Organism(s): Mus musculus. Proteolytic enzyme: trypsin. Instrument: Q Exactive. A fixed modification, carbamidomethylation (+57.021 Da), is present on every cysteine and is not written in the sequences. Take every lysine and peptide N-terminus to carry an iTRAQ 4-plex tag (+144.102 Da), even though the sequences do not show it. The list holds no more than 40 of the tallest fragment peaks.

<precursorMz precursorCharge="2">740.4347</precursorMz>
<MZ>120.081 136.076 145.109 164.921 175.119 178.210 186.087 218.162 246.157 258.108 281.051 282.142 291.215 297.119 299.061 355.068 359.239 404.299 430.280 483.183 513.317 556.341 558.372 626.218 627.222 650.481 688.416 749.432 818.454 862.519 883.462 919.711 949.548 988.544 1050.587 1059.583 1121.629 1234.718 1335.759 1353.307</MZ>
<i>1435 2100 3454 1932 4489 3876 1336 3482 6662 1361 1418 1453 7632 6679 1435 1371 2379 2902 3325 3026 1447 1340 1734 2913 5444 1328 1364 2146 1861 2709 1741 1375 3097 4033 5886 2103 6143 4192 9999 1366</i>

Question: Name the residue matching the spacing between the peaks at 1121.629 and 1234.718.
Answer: The gap amounts to 113.089; the matching residue is leucine or isoleucine (L/I) at residue mass 113.084.

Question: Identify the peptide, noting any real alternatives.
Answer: TLATSLYNLLAR [confident, 99%]

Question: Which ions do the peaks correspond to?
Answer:
y1	175.119
y6	749.432
y7	862.519
y8	949.548
y9	1050.587
b1	246.157
b2	359.239
b3	430.280
b9	1121.629
b10	1234.718
b4-H2O	513.317
a1	218.162
immonium Y	136.076
tag ion	145.109

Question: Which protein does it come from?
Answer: Beta-galactosidase (Glb1, P23780), residues 289 to 300; number of other genes with the same peptide: 2.